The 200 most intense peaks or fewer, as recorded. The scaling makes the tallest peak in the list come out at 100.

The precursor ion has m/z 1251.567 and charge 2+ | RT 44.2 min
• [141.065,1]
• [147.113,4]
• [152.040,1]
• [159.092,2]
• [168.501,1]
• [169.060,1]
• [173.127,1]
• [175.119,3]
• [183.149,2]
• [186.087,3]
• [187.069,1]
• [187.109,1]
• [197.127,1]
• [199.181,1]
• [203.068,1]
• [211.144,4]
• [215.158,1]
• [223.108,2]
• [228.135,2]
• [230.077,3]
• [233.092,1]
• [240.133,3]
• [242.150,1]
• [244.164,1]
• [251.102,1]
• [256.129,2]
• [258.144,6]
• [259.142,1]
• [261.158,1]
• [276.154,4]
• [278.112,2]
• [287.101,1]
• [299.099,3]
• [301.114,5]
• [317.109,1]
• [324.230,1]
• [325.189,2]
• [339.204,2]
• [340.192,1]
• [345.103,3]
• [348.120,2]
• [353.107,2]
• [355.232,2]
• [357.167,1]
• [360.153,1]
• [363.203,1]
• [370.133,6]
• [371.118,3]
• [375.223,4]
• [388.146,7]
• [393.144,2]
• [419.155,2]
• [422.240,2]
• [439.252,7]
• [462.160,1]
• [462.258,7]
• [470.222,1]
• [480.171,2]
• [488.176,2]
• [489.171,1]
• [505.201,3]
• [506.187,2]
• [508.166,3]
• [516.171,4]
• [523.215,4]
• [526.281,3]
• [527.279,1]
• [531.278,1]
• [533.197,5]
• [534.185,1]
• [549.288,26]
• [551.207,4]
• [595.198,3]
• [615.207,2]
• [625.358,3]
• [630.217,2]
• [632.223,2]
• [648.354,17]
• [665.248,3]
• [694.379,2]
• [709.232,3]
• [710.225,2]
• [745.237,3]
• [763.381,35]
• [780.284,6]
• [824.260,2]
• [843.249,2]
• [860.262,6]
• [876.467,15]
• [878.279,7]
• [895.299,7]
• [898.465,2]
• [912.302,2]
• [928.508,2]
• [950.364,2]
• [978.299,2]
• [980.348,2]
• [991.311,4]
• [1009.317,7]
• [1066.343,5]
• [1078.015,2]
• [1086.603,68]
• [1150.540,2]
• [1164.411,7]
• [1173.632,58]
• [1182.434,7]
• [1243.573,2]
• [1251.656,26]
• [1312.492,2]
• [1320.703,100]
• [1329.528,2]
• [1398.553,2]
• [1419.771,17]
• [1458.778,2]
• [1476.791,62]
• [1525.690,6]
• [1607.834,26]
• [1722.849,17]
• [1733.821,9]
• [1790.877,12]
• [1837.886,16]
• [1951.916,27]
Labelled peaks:
147.113,y1
276.154,y2
375.223,y3
462.258,y4
549.288,y5
648.354,y6
763.381,y7
876.467,y8
1086.603,y10
1173.632,y11
1320.703,y12
1419.771,y13
1476.791,y14
1607.834,y15
1722.849,y16
1837.886,y17
1951.916,y18
186.087,b2
301.114,b3
388.146,b4
551.207,b5
665.248,b6
780.284,b7
895.299,b8
1182.434,b11
258.144,y2-H2O
531.278,y5-H2O
1458.778,y14-H2O
169.060,b2-NH3
370.133,b4-H2O
371.118,b4-NH3
533.197,b5-H2O
534.185,b5-NH3
878.279,b8-NH3
1009.317,b9-NH3
1066.343,b10-NH3
360.153,a4
523.215,a5
183.149,int(PI-CO)
187.109,int(VS)
203.068,int(DS)
211.144,int(PI)
223.108,int(SY-CO)
230.077,int(ND)
233.092,int(SY-H2O)
251.102,int(SY)
278.112,int(YN)
299.099,int(NDS-H2O)
317.109,int(NDS)
324.230,int(PII)
345.103,int(NDD)
439.252,int(PIID)
480.171,int(NDSY)
508.166,int(YNDD)
625.358,int(PIIDVS)
Possible peptides:
- ANDSYNDDMGVFSPIIDVSSVEK: 99%
Theoretical neutral mass: 2501.1268 Da
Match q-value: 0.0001
Observed mass: 2501.119 Da
Order not fixed by the main ion series: A1-N2, P14-I15

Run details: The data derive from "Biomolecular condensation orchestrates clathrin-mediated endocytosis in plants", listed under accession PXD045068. The specimen is from Arabidopsis thaliana. Recorded for this sample: strain: PSB-D; material: cell suspension culture. Protease for the digest: trypsin. Measurements were performed with Q Exactive as the instrument.